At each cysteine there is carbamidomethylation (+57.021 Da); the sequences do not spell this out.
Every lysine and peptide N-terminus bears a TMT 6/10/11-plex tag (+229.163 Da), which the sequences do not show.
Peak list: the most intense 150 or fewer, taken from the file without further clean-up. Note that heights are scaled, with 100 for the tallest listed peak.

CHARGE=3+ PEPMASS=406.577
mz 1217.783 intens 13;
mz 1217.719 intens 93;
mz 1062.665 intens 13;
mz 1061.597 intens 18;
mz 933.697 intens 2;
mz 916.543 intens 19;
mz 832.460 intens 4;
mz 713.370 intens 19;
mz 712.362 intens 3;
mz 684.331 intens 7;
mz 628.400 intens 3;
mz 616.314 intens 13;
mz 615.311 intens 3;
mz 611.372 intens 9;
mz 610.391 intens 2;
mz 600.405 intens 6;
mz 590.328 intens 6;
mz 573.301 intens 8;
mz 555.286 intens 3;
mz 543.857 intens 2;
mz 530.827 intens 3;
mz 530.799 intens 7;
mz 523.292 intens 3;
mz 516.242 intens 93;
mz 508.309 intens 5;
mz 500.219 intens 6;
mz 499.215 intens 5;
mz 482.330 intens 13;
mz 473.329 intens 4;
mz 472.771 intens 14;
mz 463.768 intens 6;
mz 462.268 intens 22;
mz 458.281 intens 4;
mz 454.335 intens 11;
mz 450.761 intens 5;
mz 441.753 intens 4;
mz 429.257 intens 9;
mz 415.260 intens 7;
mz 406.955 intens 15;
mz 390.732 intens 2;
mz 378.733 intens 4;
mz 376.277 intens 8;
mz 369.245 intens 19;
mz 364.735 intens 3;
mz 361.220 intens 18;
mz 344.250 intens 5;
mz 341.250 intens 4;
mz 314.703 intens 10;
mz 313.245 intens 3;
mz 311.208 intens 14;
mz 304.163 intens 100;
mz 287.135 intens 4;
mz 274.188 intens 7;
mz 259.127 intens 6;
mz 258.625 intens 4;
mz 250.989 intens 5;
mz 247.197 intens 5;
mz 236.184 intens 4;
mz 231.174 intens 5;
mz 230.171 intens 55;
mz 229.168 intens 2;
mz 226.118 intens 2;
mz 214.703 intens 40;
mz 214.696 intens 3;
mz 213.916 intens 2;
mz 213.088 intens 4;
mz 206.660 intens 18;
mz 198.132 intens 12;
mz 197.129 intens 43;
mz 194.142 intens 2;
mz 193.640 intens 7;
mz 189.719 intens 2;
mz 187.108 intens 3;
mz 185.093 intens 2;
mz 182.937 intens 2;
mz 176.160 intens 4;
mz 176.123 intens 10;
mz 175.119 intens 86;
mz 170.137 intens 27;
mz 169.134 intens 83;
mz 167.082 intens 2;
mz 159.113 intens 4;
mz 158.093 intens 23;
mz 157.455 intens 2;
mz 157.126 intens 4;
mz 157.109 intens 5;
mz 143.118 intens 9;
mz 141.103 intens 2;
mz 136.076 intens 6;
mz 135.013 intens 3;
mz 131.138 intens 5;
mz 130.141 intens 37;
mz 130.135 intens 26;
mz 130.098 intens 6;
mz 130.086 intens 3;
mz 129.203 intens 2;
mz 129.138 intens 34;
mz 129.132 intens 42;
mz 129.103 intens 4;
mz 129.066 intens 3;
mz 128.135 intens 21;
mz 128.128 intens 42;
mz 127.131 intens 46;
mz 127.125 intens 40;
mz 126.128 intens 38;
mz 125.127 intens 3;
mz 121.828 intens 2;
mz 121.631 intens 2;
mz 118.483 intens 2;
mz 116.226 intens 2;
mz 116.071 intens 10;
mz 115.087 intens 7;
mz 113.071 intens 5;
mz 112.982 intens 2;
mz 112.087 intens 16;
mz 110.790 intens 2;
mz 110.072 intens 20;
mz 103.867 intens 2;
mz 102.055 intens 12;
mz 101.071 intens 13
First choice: RLEQTSVR
Confidence: 99%
Close rivals: nothing close
Monoisotopic mass: 1216.7091 Da
Share of listed intensity explained: 49%
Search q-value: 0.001
Organism: Homo sapiens
Residues the ladder does not order: L2-E3
Fragment assignments: 1217.719 (precursor); 175.119 (y1); 230.171 (whole tag); 127.131 (reporter); 128.128 (reporter); 129.132 (reporter); 127.125 (reporter); 126.128 (reporter); 130.141 (reporter); 129.138 (reporter); 130.135 (reporter); 158.093 (y1-NH3); 462.268 (y4); 128.135 (reporter); 361.220 (y3); 112.087 (imm(R-NH3)); 472.771 (b6++); 482.330 (b2-NH3); 101.071 (imm(Q)); 102.055 (imm(E)); 314.703 (b3++); 176.123 (y1 M+1); 611.372 (b3-NH3); 429.257 (b5++); 573.301 (y5-NH3); 193.640 (b1++); 274.188 (y2); 463.768 (b6-H2O++); 600.405 (a3); 590.328 (y5); 157.109 (y1-H2O); 231.174 (whole tag M+1); 131.138 (reporter); 378.733 (b4++); 832.460 (y7); 628.400 (b3); 194.142 (b1++ M+1); 610.391 (b3-H2O)

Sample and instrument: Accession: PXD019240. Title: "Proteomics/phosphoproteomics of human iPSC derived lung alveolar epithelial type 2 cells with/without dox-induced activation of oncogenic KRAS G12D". Source organism: Homo sapiens. Sample conditions: strain: iPSC line with NKX2-1 GFP and SFTPC tdTomato reporters; material: iPSC-derived alveolar epithelial type 2 cells; genotype: doxycycline-inducible KRAS G12D in AAVS1; extract: whole proteome; tmt mix: doxycycline vs vehicle. Proteins were cut into peptides with trypsin. The peptides were measured on Q Exactive HF-X. The peak lists were processed by MaxQuant, which moves fragments of known charge to their 1+ m/z.